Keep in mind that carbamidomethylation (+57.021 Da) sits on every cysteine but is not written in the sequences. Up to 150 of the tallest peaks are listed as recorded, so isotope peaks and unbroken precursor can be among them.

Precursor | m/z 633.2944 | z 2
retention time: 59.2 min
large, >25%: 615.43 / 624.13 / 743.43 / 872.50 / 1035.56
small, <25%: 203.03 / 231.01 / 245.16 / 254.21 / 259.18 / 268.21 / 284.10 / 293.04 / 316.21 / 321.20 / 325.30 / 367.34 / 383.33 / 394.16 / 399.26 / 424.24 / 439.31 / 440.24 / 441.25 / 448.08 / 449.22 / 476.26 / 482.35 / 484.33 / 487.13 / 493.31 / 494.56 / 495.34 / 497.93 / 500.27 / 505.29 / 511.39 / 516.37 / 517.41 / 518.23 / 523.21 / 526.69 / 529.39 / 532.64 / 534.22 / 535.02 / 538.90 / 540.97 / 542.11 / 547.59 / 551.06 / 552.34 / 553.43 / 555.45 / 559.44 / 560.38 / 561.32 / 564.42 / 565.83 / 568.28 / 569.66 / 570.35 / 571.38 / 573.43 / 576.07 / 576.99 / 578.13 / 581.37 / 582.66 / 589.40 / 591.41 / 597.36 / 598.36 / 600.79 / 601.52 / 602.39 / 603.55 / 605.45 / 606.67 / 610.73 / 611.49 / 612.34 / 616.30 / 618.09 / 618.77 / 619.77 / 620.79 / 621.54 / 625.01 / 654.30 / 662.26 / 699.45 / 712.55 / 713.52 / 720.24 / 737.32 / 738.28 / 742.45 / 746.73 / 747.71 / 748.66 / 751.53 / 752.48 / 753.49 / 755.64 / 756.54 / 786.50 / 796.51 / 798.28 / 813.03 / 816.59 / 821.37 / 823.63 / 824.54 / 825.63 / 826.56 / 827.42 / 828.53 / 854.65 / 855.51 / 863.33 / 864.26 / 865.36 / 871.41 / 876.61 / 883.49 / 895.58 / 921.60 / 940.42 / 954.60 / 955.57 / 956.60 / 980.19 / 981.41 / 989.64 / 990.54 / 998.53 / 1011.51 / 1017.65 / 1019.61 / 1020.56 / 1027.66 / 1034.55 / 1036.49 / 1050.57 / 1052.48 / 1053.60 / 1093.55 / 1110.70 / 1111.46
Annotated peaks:
268.21,y2
383.33,y3
511.39,y4
612.34,y5
743.43,y6
872.50,y7
1035.56,y8
518.23,y8(2+)
231.01,b2
394.16,b3
523.21,b4
654.30,b5
883.49,b7
1111.46,b9
505.29,b4-18
737.32,b6-18
981.41,b8-17
1093.55,b9-18
495.34,a4
624.13,parent-18(2+)
738.28,b6-18 iso1
1036.49,y8 iso1
Assignment: TEYEMTQDLK[+8.0142] - high
Mods: a heavy SILAC label on K10 | Precursor mass error: +0.5 ppm | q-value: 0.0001 | Source protein: CTP synthase (pyrG, A6QIX1) | Taxon: Staphylococcus aureus | Measured neutral mass: 1264.574 Da | Order not fixed by the main ion series: T1-E2

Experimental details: The biological material was derived from Staphylococcus aureus subsp. aureus str. Newman. The study examines how a T-box riboswitch and RNase III/RNase J-mediated RNA decay control the methionine biosynthesis operon metICFE-mdh in Staphylococcus aureus. For proteomics, bacteria grown in chemically defined medium without methionine were given methionine and sampled over time, both for label-free protein quantification and for protein half-life determination by a SILAC-style heavy/light arginine and lysine medium switch. Proteolysis: trypsin. How were the ions fragmented? By CID. MS2 resolution: low (0.5 m/z tolerance).